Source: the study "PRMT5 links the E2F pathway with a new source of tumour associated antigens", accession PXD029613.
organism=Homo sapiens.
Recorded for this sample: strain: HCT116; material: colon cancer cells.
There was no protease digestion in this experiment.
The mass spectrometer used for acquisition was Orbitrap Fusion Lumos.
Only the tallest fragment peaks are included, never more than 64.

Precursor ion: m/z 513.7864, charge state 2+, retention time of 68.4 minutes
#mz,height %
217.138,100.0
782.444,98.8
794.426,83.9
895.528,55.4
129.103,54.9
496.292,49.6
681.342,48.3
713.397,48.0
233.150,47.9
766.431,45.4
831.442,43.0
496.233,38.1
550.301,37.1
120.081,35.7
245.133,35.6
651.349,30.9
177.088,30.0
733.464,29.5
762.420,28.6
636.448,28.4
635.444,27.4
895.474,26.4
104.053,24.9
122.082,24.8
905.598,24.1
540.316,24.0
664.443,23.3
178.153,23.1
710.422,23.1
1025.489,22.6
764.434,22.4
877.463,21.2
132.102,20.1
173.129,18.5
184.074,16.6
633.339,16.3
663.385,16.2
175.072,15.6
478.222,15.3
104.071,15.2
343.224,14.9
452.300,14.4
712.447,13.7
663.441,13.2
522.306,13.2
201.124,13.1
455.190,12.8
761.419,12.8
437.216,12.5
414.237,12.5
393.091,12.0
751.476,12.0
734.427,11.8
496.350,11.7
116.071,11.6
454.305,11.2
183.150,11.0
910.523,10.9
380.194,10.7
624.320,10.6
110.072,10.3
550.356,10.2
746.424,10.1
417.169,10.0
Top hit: MLLEHGITL
Probability: 0.99
Modified residues: none
Chemical formula: C46H79N11O13S
Calculated monoisotopic mass: 1025.5580 Da
Bonds covered: 7 of 8
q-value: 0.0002
Protein: 1-phosphatidylinositol 3-phosphate 5-kinase (PIKFYVE, Q9Y2I7)
Position in protein: 763-771
Organism: Homo sapiens
Fragment ions:
104.053 → imm(M)
110.072 → imm(H)
132.102 → y1
217.138 → a2
233.150 → y2
245.133 → b2
380.194 → int(LEH)
437.216 → int(LEHG)
522.306 → y5-18
540.316 → y5
624.320 → b5
651.349 → y6-18
681.342 → b6
764.434 → y7-18
766.431 → a7
782.444 → y7
794.426 → b7
877.463 → b8-18
895.474 → b8
895.528 → y8